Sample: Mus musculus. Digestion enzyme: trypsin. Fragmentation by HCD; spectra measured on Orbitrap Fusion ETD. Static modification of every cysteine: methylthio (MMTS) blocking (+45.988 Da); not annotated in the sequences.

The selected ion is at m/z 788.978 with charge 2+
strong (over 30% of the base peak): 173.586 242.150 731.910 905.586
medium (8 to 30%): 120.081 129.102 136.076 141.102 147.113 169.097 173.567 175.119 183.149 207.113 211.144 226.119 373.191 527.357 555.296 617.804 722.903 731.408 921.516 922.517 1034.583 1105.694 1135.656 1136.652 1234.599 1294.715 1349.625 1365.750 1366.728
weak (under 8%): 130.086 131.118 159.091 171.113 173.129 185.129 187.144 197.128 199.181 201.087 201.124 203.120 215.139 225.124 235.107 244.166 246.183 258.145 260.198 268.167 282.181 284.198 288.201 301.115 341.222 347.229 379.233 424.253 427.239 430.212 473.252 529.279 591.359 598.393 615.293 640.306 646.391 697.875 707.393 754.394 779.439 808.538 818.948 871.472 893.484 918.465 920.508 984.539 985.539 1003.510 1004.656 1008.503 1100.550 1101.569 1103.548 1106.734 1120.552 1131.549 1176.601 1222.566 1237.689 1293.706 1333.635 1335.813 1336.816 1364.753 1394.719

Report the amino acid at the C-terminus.
K, that is, lysine.

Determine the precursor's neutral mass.
Neutral mass = 2 × (m/z − 1.00728) = 1575.941 Da.

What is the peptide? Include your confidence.
LQMVTVPPIAPGILK, 0.99

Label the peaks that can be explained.
y1-H2O	129.102
y1-NH3	130.086
y1	147.113
b2-NH3	225.124
APG internal	226.119
b2	242.150
y2	260.198
PGI internal	268.167
PIA internal	282.181
GIL internal	284.198
b3	373.191
PPIA internal	379.233
y5	527.357
b5-H2O	555.296
y6	598.393
y8	808.538
y9	905.586
y10	1004.656
y11	1105.694
y13	1335.813
y13 M+1	1336.816

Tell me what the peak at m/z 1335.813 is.
The peak at m/z 1335.813 is assigned to y13, which represents the last 13 residues (MVTVPPIAPGILK), charge 1+.

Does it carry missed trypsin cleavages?
No site was missed.

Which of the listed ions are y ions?
y1, y2, y5, y6, y8, y9, y10, y11 and y13.

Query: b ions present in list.
b2 and b3.